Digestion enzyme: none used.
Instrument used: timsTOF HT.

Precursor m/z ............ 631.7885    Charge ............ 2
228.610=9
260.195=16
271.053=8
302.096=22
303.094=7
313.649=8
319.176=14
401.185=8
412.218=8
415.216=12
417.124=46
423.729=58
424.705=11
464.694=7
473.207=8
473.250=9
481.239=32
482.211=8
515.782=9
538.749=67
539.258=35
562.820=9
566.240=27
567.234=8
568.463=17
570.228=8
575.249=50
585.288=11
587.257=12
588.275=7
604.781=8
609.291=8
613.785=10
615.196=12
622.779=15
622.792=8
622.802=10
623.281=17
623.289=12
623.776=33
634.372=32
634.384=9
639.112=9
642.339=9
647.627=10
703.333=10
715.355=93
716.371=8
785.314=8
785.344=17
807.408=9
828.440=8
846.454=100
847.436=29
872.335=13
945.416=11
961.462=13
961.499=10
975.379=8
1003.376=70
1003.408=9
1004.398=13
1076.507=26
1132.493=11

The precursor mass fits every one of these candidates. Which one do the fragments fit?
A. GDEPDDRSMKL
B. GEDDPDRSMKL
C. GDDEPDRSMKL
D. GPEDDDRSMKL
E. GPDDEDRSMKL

Best fit: B

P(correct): 99%
Peak labels:
m/z 260.195: y2+
m/z 302.096: b3+
m/z 415.216: y7-NH3++
m/z 417.124: b4+
m/z 423.729: y7++
m/z 481.239: y8++
m/z 538.749: y9++
m/z 566.240: b10++
m/z 587.257: int PDRSM
m/z 622.779: precursor-H2O++
m/z 623.281: precursor-NH3++
m/z 634.372: y5+
m/z 715.355: int PDRSMK
m/z 785.314: b7+
m/z 828.440: y7-H2O+
m/z 846.454: y7+
m/z 872.335: b8+
m/z 961.462: y8+
m/z 975.379: a9+
m/z 1003.376: b9+
m/z 1076.507: y9+